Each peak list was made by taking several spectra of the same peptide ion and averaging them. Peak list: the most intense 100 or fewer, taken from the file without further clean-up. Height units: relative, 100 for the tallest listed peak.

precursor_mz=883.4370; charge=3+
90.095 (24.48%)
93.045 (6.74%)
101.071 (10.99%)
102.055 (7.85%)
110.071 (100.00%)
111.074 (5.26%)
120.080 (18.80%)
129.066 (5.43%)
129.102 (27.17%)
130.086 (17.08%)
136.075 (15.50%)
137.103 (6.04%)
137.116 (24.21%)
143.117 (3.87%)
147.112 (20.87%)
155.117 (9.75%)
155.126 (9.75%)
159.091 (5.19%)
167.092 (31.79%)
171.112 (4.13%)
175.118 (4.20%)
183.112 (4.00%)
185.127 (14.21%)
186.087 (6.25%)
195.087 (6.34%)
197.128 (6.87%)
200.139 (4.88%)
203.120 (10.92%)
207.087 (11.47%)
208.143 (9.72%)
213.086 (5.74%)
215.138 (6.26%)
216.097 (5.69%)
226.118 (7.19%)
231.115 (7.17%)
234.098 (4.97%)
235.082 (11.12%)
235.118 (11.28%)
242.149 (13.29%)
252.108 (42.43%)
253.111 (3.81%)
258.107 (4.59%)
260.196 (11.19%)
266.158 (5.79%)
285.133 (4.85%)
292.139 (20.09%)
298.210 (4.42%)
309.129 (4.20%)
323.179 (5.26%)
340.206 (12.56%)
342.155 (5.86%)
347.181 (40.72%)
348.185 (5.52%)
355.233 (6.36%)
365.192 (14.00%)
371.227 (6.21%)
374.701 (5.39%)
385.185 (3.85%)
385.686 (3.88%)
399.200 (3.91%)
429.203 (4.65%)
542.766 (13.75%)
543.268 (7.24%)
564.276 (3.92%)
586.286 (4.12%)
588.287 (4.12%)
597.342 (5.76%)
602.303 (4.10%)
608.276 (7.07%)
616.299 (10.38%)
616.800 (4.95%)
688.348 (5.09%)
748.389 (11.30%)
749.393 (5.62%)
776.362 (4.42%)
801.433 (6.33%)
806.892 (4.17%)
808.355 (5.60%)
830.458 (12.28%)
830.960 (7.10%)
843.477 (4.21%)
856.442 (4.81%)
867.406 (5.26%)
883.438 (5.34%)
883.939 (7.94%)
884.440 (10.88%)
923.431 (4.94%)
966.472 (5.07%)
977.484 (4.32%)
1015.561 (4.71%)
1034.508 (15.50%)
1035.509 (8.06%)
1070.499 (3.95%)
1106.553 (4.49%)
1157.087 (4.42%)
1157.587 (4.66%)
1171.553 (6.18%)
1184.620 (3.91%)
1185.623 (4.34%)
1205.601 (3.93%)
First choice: HNLPH[Carbamidomethyl]NSLNFVFHGGSGSTAQEIK
ID confidence: 0.90
Not ruled out: none
PTMs: carbamidomethylation on H5 | Formula: C116H174N36O36 | Calculated mass: 2647.2891 Da | Cleavages seen: 11 of 23 | Source protein: Fructose-bisphosphate aldolase class 2 (fbaA, P0AB71) | Protein's organism: Escherichia coli | Residues whose order the peaks leave open: H1-N2, P4-N6, L8-N9, V11-F12, G15-E22
Labelled peaks: 110.071 H immonium, 252.108 b2, 347.181 b3-H2O, 129.102 y1-H2O, 147.112 y1, 120.080 F immonium, 130.086 y1-NH3, 1034.508 y11, 365.192 b3, 542.766 b9++, 260.196 y2, 235.082 b2-NH3, 101.071 Q immonium, 616.299 b10++, 1035.509 y11 iso1, 102.055 E immonium, 543.268 b9++ iso1, 371.227 y3-H2O, 342.155 int. FHG, 348.185 b3-H2O iso1, 883.438 parent+++, 111.074 H immonium iso1, 234.098 b2-H2O, 616.800 b10++ iso1, 429.203 b7++, 977.484 y10, 586.286 y12++, 385.686 b6++, 253.111 b2 iso1

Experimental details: Organism: Escherichia coli. The fragmentation method was HCD.